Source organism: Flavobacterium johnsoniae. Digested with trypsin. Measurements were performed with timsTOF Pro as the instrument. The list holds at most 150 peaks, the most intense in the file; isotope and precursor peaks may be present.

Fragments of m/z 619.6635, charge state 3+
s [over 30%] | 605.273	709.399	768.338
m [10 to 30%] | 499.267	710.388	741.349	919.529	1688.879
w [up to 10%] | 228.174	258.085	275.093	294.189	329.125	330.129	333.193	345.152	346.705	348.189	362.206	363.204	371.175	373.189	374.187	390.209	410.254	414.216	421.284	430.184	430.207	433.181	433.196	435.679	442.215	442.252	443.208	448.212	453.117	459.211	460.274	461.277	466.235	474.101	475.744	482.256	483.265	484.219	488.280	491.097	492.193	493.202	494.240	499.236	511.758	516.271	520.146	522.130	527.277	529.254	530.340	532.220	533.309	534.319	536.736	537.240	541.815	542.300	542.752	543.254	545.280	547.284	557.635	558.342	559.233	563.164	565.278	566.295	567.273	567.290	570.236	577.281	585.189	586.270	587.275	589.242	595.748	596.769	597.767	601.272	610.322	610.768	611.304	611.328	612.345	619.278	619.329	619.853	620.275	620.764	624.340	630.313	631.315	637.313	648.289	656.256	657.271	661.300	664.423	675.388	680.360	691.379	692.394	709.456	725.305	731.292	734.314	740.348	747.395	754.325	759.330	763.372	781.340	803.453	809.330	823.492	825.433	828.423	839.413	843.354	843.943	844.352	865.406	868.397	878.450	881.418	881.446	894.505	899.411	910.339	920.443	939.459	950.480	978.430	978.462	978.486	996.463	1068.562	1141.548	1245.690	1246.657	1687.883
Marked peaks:
  362.206 y3 +SQK
  499.267 y4 +H
  612.345 y5 +L
  709.399 y6 +P
  919.529 y8 +PI
  460.274 y8++
  541.815 y9++ +Y
  1245.690 y10 +Y
  843.943 y14++
  499.236 b5
  920.443 b8-H2O
  371.175 IPC[Carbamidomethyl] internal
  421.284 PIPL internal
  442.215 IPC[Carbamidomethyl]A internal
  558.342 PIPLH internal
  768.338 PC[Carbamidomethyl]AIYY internal
Likeliest peptide: GIPC[Carbamidomethyl]AIYYPIPLHSQK
Assignment confidence: high, 90%
Theoretical neutral mass: 1855.9655 Da; Mass error: +1.7 ppm; Share of listed intensity explained: 36%; Cleavages seen: 9 of 15; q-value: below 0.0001